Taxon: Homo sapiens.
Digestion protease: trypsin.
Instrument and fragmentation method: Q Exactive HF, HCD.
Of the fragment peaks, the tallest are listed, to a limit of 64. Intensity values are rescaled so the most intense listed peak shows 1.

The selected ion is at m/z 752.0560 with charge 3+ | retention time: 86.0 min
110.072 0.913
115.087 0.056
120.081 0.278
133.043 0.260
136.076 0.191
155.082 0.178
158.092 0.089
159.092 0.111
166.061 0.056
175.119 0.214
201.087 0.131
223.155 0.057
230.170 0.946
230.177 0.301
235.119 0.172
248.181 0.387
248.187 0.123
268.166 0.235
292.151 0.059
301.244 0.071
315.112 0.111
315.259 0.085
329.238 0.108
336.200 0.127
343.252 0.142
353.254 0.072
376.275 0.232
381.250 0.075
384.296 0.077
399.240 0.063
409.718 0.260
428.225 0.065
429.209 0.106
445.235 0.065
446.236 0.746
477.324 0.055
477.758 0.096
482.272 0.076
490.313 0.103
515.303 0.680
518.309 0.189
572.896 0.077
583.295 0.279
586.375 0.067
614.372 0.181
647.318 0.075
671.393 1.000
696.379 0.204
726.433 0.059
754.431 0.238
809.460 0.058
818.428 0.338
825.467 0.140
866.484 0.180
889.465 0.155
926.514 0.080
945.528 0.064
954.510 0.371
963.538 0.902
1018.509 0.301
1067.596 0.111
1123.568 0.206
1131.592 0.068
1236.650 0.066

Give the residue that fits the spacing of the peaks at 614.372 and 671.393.
Subtraction gives 57.021, which matches the residue mass of glycine (G) (57.021).

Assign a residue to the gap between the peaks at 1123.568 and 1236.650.
A residue mass of 113.084, that of leucine or isoleucine (L/I), matches the observed gap of 113.082.

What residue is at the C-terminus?
Arginine [R].

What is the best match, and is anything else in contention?
[TMT6plex]-LGDVGM[Oxidation]AELC[Carbamidomethyl]PGLLHPSSR [near certain, 99%]

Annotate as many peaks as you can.
* 110.072 = immonium H
* 133.043 = immonium C(cam)
* 155.082 = internal PG
* 158.092 = y1-NH3
* 175.119 = y1
* 201.087 = internal AE
* 230.170 = intact tag
* 235.119 = internal HP
* 268.166 = internal PGL
* 292.151 = y5^2
* 315.112 = internal C[Carbamidomethyl]PG
* 315.259 = a1
* 343.252 = b1
* 381.250 = internal PGLL
* 428.225 = y4-H2O
* 429.209 = y4-NH3
* 446.236 = y4
* 482.272 = y9^2
* 515.303 = b3
* 518.309 = internal PGLLH
* 583.295 = y5
* 586.375 = a4
* 614.372 = b4
* 671.393 = b5
* 696.379 = y6
* 754.431 = b6-CH4SO
* 809.460 = y7
* 818.428 = b6
* 825.467 = b7-CH4SO
* 866.484 = y8
* 889.465 = b7
* 945.528 = y9-H2O
* 954.510 = b8-CH4SO
* 963.538 = y9
* 1018.509 = b8
* 1067.596 = b9-CH4SO
* 1123.568 = y10
* 1131.592 = b9
* 1236.650 = y11

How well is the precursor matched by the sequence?
Taking 752.0556 as the calculated m/z, the error equals +0.6 ppm.

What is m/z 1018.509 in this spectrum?
At m/z 1018.509: b8, corresponding to the first 8 residues (LGDVGMAE), charge 1+.

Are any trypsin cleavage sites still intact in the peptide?
No missed sites.

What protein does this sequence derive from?
Ribonuclease inhibitor (RNH1, P13489), residues 239 to 257.